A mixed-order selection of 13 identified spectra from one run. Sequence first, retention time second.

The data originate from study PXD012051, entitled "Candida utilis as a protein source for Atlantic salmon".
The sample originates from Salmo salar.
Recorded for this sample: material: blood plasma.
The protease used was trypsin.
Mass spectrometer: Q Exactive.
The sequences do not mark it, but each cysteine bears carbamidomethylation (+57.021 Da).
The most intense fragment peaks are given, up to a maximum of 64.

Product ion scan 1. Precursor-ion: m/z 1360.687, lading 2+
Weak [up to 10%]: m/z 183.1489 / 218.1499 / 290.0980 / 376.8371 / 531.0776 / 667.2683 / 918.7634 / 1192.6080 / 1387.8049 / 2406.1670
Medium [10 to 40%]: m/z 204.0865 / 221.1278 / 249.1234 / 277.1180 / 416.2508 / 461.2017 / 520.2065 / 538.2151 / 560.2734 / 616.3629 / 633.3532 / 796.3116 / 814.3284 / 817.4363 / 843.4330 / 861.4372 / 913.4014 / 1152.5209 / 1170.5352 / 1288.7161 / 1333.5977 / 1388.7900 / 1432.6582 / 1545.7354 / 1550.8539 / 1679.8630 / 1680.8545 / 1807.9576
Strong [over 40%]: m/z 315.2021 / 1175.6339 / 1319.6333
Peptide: TFSSDFEVKEYVLPSFEVSLTPAK, 0.99
Peak labels:
* 218.1499 = y2
* 221.1278 = a2
* 249.1234 = b2
* 277.1180 = int(FE)
* 290.0980 = int(SSD)
* 315.2021 = y3
* 416.2508 = y4
* 461.2017 = int(PSFE)
* 520.2065 = b5-H2O
* 538.2151 = b5
* 560.2734 = int(PSFEV)
* 616.3629 = y6
* 667.2683 = b6-H2O
* 796.3116 = b7-H2O
* 814.3284 = b7
* 913.4014 = b8
* 1152.5209 = b10-H2O
* 1170.5352 = b10
* 1175.6339 = y11
* 1288.7161 = y12
* 1333.5977 = b11
* 1387.8049 = y13
* 1432.6582 = b12
* 1545.7354 = b13
* 1550.8539 = y14
* 1679.8630 = y15
* 1680.8545 = y15 isotope
* 1807.9576 = y16
* 2406.1670 = b21
RT: 118.4 min

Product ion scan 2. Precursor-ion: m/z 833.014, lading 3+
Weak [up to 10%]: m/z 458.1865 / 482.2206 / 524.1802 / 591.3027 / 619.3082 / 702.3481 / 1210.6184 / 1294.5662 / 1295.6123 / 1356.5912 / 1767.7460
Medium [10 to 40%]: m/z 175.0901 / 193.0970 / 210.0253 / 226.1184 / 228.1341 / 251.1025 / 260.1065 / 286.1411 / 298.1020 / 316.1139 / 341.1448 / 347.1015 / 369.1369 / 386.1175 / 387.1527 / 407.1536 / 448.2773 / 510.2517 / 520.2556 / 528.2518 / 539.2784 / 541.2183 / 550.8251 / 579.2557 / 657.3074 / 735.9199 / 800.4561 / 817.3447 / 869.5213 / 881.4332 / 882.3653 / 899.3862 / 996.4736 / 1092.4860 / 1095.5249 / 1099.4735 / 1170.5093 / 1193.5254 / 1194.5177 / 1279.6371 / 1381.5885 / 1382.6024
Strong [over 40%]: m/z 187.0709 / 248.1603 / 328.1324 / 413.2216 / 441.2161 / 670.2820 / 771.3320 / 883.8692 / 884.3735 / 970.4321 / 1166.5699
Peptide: GYGEVLTTCCGEAEAQTCFDTK, 0.99
Peak labels:
* 193.0970 = a2
* 248.1603 = y2
* 260.1065 = b3-H2O
* 286.1411 = int(GEV)
* 347.1015 = int(CGE)
* 387.1527 = int(GEAE)
* 407.1536 = b4
* 510.2517 = y4
* 524.1802 = int(TCFD)
* 619.3082 = b6
* 670.2820 = y5
* 702.3481 = b7-H2O
* 771.3320 = y6
* 882.3653 = y7-NH3
* 899.3862 = y7
* 970.4321 = y8
* 1099.4735 = y9
* 1170.5093 = y10
* 1356.5912 = y12
RT: 97.0 min

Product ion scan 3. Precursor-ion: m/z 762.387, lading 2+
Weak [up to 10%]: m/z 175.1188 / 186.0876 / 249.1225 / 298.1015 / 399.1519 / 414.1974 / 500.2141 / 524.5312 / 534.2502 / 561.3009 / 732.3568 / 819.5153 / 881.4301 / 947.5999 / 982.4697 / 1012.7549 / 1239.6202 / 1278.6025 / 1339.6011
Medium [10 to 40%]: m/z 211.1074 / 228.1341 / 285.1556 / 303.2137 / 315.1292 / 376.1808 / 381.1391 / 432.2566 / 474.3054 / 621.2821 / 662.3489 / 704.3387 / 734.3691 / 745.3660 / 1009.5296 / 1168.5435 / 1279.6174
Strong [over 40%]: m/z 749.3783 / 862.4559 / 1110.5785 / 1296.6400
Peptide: VQGETFLSTEERK, 0.99
Peak labels:
* 186.0876 = int(QG)
* 211.1074 = b2-NH3
* 228.1341 = b2
* 249.1225 = int(TF)
* 285.1556 = b3
* 303.2137 = y2
* 315.1292 = int(QGE)
* 414.1974 = b4
* 432.2566 = y3
* 561.3009 = y4
* 662.3489 = y5
* 704.3387 = y12-NH3²⁺
* 732.3568 = y6-NH3
* 749.3783 = y6
* 862.4559 = y7
* 1009.5296 = y8
* 1110.5785 = y9
* 1239.6202 = y10
* 1279.6174 = y11-NH3
* 1296.6400 = y11
RT: 40.9 min

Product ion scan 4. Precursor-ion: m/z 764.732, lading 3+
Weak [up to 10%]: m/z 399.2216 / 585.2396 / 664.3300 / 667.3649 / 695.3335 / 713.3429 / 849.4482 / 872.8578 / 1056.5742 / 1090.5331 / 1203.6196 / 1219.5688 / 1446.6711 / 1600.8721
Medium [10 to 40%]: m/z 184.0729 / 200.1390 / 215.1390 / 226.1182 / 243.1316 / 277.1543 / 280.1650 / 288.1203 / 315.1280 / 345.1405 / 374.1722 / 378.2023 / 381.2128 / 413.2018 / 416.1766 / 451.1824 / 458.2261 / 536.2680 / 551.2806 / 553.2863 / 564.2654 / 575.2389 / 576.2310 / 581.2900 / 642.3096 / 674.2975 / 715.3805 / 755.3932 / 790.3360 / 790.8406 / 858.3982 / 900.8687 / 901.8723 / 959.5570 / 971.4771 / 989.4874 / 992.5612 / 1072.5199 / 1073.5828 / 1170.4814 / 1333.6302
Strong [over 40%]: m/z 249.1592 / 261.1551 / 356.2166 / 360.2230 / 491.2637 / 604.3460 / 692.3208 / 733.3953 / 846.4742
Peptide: YLTGEQPSLTENLLELMVNK, 0.99
Peak labels:
* 215.1390 = int(LT)
* 226.1182 = int(QP)
* 243.1316 = int(LE)
* 249.1592 = a2
* 261.1551 = y2
* 277.1543 = b2
* 288.1203 = int(TGE)
* 315.1280 = int(GEQ)
* 345.1405 = int(TEN)
* 356.2166 = int(LLE)
* 360.2230 = y3
* 374.1722 = int(ELM)
* 378.2023 = b3
* 399.2216 = int(PSLT)
* 416.1766 = int(TGEQ)
* 458.2261 = int(LTEN)
* 491.2637 = y4
* 536.2680 = a5
* 564.2654 = b5
* 604.3460 = y5
* 642.3096 = int(PSLTEN)
* 664.3300 = a6
* 692.3208 = b6
* 715.3805 = y6-H2O
* 733.3953 = y6
* 846.4742 = y7
* 858.3982 = b8-H2O
* 959.5570 = y8
* 971.4771 = b9-H2O
* 989.4874 = b9
* 1056.5742 = y9-NH3
* 1072.5199 = b10-H2O
* 1090.5331 = b10
* 1219.5688 = b11
* 1333.6302 = b12
* 1600.8721 = y14
RT: 134.7 min

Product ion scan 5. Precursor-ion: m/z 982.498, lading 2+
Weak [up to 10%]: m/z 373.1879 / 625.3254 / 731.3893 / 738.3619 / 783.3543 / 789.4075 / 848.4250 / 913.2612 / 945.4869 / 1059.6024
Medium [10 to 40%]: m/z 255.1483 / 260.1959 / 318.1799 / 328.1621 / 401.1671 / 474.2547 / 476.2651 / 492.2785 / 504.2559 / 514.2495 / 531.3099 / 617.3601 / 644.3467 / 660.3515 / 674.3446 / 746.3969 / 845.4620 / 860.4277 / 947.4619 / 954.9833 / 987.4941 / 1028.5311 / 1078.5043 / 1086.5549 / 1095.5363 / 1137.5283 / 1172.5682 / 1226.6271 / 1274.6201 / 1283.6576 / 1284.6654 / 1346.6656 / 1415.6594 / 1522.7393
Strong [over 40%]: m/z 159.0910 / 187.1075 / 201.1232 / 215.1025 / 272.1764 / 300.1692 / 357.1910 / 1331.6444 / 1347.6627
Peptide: WLGFLGPVM(ox)SAEEGDVIK, 0.95
Peak labels:
* 159.0910 = Imm-W
* 260.1959 = y2
* 272.1764 = a2
* 300.1692 = b2
* 318.1799 = int(LGF)
* 357.1910 = b3
* 401.1671 = int(EGDV)
* 476.2651 = a4
* 504.2559 = b4
* 531.3099 = y5
* 660.3515 = y6
* 860.4277 = y8
* 947.4619 = y9
* 1226.6271 = y12-CH4SO
* 1415.6594 = b13-H2O
RT: 129.1 min

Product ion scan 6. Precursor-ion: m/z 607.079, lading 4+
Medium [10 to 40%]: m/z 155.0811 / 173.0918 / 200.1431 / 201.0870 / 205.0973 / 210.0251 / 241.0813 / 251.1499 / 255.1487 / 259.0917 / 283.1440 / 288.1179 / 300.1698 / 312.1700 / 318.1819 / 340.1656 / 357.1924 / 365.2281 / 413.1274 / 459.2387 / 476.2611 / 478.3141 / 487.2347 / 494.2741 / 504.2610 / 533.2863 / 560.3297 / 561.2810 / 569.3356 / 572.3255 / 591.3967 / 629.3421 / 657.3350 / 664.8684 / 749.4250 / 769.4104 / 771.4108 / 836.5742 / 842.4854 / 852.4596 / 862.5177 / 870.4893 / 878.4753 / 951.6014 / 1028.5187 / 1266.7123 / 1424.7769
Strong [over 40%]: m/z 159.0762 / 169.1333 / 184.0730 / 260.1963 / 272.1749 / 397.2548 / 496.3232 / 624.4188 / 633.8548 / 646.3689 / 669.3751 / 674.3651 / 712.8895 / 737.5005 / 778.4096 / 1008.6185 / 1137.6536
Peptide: WLGFLGPVMSAEEGDVIKVHLK, 0.99
Peak labels:
* 155.0811 = int(GP)
* 159.0762 = int(SA)
* 173.0918 = int(AE-CO)
* 201.0870 = int(AE)
* 205.0973 = int(GF)
* 241.0813 = int(EE-H2O)
* 251.1499 = int(HL)
* 259.0917 = int(EE)
* 260.1963 = y2
* 272.1749 = a2
* 288.1179 = int(SAE)
* 300.1698 = b2
* 318.1819 = int(LGF)
* 357.1924 = b3
* 365.2281 = int(KVH)
* 397.2548 = y3
* 476.2611 = a4
* 478.3141 = y4-H2O
* 496.3232 = y4
* 504.2610 = b4
* 560.3297 = y10-H2O²⁺
* 569.3356 = y10²⁺
* 624.4188 = y5
* 633.8548 = y11²⁺
* 646.3689 = a6
* 669.3751 = y12²⁺
* 674.3651 = b6
* 712.8895 = y13²⁺
* 737.5005 = y6
* 769.4104 = y14-H2O²⁺
* 771.4108 = b7
* 778.4096 = y14²⁺
* 836.5742 = y7
* 842.4854 = a8
* 870.4893 = b8
* 951.6014 = y8
* 1008.6185 = y9
* 1137.6536 = y10
* 1266.7123 = y11
* 1424.7769 = y13
RT: 115.8 min

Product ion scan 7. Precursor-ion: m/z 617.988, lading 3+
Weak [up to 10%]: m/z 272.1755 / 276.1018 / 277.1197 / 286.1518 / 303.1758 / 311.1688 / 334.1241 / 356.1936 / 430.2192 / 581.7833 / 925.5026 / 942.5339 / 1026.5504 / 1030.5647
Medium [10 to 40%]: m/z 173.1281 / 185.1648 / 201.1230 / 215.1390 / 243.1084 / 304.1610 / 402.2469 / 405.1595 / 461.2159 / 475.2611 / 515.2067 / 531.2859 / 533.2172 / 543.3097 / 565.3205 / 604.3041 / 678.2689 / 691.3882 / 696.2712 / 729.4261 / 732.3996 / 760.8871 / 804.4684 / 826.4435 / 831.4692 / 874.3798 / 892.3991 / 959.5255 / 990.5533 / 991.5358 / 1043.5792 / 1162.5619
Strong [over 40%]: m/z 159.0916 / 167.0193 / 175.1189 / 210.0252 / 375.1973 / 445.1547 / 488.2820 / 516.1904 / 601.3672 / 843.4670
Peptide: QM(ox)WAYITVNQLLAER, 0.99
Peak labels:
* 159.0916 = Imm-W
* 173.1281 = int(TV-CO)
* 175.1189 = y1
* 201.1230 = int(TV)
* 215.1390 = int(IT)
* 243.1084 = int(NQ)
* 276.1018 = b2
* 286.1518 = y2-H2O
* 304.1610 = y2
* 334.1241 = int(M(ox)W)
* 356.1936 = int(NQL)
* 375.1973 = y3
* 405.1595 = int(M(ox)WA)
* 445.1547 = b3-NH3
* 488.2820 = y4
* 515.2067 = b4-H2O
* 516.1904 = b4-NH3
* 533.2172 = b4
* 601.3672 = y5
* 678.2689 = b5-H2O
* 696.2712 = b5
* 729.4261 = y6
* 826.4435 = y7-NH3
* 843.4670 = y7
* 892.3991 = b7-H2O
* 925.5026 = y8-NH3
* 942.5339 = y8
* 1026.5504 = y9-NH3
* 1043.5792 = y9
RT: 115.9 min

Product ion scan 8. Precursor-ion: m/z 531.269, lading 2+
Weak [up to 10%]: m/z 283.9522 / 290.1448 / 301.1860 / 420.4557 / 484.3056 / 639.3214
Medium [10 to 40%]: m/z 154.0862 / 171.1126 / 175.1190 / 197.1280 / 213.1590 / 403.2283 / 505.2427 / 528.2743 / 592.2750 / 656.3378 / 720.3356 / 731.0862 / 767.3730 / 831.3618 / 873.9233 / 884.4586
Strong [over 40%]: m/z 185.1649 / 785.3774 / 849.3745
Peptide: LVEQSGM(ox)GPK, 0.99
Peak labels:
* 185.1649 = a2
* 213.1590 = b2
* 301.1860 = y3
* 505.2427 = y5
* 528.2743 = y6-CH4SO
* 592.2750 = y6
* 656.3378 = y7-CH4SO
* 720.3356 = y7
* 785.3774 = y8-CH4SO
* 831.3618 = y8-H2O
* 849.3745 = y8
RT: 18.3 min

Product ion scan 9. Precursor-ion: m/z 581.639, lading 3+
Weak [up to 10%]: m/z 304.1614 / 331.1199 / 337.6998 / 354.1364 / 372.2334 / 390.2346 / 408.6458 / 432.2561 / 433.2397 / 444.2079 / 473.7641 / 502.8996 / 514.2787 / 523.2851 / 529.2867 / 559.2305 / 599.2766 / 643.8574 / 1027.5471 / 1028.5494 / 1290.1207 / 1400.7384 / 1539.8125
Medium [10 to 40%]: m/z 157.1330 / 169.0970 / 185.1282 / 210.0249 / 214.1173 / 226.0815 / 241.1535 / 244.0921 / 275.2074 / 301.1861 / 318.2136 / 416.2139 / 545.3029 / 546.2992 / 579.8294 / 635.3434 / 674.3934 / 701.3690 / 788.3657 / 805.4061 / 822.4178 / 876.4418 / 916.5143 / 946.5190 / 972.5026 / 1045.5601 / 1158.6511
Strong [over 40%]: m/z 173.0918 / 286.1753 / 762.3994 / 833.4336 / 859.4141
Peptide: VNENQLEELKNKER, 0.99
Peak labels:
* 214.1173 = b2
* 304.1614 = y2
* 337.6998 = y5²⁺
* 432.2561 = y3
* 514.2787 = y8-H2O²⁺
* 523.2851 = y8²⁺
* 546.2992 = y4
* 579.8294 = y9²⁺
* 635.3434 = y10-NH3²⁺
* 643.8574 = y10²⁺
* 674.3934 = y5
* 822.4178 = y13²⁺
* 916.5143 = y7
* 1027.5471 = y8-H2O
* 1028.5494 = y8-NH3
* 1045.5601 = y8
* 1158.6511 = y9
* 1400.7384 = y11
RT: 36.3 min

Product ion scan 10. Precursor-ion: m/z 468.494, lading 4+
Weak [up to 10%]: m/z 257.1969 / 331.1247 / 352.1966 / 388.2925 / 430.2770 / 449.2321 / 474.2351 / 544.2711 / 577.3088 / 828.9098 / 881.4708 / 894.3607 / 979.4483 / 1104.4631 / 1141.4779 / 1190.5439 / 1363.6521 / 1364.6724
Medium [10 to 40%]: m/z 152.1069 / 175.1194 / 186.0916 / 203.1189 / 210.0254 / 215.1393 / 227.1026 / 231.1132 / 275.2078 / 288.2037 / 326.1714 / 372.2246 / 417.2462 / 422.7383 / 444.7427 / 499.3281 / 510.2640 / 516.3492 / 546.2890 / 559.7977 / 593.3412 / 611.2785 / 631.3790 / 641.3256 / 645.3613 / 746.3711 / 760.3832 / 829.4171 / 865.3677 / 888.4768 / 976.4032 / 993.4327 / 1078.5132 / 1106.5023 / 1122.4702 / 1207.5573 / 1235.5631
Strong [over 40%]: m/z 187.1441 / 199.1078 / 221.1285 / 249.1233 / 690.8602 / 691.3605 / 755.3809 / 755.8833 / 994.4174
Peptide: LTFEVERDYSDQIKK, 0.99
Peak labels:
* 187.1441 = a2
* 215.1393 = b2
* 257.1969 = y2-H2O
* 275.2078 = y2
* 331.1247 = int(SDQ)
* 388.2925 = y3
* 499.3281 = y4-NH3
* 516.3492 = y4
* 631.3790 = y5
* 641.3256 = y10²⁺
* 690.8602 = y11²⁺
* 691.3605 = y11²⁺ isotope
* 746.3711 = y12-H2O²⁺
* 755.3809 = y12²⁺
* 755.8833 = y12²⁺ isotope
* 828.9098 = y13²⁺
* 829.4171 = y13²⁺ isotope
* 881.4708 = y7
RT: 58.6 min

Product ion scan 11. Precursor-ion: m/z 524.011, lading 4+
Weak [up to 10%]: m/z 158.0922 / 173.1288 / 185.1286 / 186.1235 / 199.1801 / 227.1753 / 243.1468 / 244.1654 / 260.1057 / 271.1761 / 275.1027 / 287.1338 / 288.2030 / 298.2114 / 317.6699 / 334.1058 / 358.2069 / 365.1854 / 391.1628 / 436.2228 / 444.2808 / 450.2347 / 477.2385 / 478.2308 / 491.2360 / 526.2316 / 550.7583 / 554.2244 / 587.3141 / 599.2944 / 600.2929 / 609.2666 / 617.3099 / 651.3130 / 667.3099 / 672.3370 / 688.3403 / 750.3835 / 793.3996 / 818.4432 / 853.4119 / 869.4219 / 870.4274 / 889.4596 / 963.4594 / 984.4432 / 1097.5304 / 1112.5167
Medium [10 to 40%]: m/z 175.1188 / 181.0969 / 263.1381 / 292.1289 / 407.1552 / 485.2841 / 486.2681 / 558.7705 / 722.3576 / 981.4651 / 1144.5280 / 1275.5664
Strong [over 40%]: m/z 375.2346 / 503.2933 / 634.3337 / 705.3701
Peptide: YQDFLGKEYMIAMQSLR, 0.99
Peak labels:
* 158.0922 = y1-NH3
* 175.1188 = y1
* 185.1286 = int(IA)
* 186.1235 = int(GK)
* 243.1468 = y4-H2O²⁺
* 260.1057 = int(MQ)
* 271.1761 = y2-NH3
* 275.1027 = b2-NH3
* 288.2030 = y2
* 292.1289 = b2
* 317.6699 = y5²⁺
* 358.2069 = y3-NH3
* 375.2346 = y3
* 391.1628 = int(QDF)
* 407.1552 = b3
* 478.2308 = int(GKEY)
* 485.2841 = y4-H2O
* 486.2681 = y4-NH3
* 491.2360 = b8²⁺
* 503.2933 = y4
* 526.2316 = a4
* 554.2244 = b4
* 617.3099 = y5-NH3
* 634.3337 = y5
* 667.3099 = b5
* 688.3403 = y6-NH3
* 705.3701 = y6
* 963.4594 = b8-H2O
* 981.4651 = b8
* 1144.5280 = b9
* 1275.5664 = b10
RT: 111.8 min

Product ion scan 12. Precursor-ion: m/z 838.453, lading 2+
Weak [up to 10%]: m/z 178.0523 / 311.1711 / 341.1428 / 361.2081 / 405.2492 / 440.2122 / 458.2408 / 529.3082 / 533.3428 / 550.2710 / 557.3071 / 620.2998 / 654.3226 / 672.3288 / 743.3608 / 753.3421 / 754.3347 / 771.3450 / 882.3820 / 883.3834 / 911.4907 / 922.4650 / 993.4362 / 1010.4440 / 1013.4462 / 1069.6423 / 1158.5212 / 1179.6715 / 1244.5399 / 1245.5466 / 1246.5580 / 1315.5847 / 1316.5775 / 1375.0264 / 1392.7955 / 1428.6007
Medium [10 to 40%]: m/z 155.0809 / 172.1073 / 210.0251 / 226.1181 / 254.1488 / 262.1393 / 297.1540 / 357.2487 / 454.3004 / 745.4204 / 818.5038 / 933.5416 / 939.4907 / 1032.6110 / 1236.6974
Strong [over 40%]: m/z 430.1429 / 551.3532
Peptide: GEPGVGFVDAPVPPPIK, 0.99
Peak labels:
* 155.0809 = int(PG)
* 254.1488 = int(PGV)
* 311.1711 = int(PGVG)
* 341.1428 = b4
* 357.2487 = y3
* 405.2492 = int(PPPI)
* 440.2122 = b5
* 454.3004 = y4
* 458.2408 = int(PGVGF)
* 551.3532 = y5
* 557.3071 = int(PGVGFV)
* 743.3608 = b8
* 745.4204 = y15²⁺
* 818.5038 = y8
* 933.5416 = y9
* 1032.6110 = y10
* 1179.6715 = y11
* 1236.6974 = y12
* 1392.7955 = y14
RT: 91.5 min

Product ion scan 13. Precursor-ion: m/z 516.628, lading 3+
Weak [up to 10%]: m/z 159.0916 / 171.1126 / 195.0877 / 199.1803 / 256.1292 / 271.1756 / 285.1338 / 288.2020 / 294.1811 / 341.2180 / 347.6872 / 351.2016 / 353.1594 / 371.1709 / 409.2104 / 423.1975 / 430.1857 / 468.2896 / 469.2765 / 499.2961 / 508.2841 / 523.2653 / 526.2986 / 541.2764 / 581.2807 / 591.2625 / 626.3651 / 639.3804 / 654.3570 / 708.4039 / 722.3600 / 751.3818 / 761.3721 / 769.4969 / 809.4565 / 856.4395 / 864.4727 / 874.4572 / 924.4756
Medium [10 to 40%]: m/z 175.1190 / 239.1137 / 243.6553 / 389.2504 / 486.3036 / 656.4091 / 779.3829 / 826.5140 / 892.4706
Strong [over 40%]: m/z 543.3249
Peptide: THPSWLGLLGPTIR, 0.99
Peak labels:
* 159.0916 = Imm-W
* 171.1126 = int(LG)
* 175.1190 = y1
* 239.1137 = b2
* 243.6553 = y4²⁺
* 256.1292 = int(GPT)
* 271.1756 = y2-NH3
* 288.2020 = y2
* 341.2180 = int(GLLG)
* 353.1594 = int(PSW-H2O)
* 371.1709 = int(PSW)
* 389.2504 = y3
* 423.1975 = b4
* 468.2896 = y4-H2O
* 469.2765 = y4-NH3
* 486.3036 = y4
* 526.2986 = y5-NH3
* 541.2764 = int(PSWLG)
* 543.3249 = y5
* 591.2625 = b5-H2O
* 639.3804 = y6-NH3
* 654.3570 = int(PSWLGL)
* 656.4091 = y6
* 722.3600 = b6
* 761.3721 = b7-H2O
* 769.4969 = y7
* 779.3829 = b7
* 826.5140 = y8
* 864.4727 = a8
* 874.4572 = b8-H2O
* 892.4706 = b8
RT: 95.9 min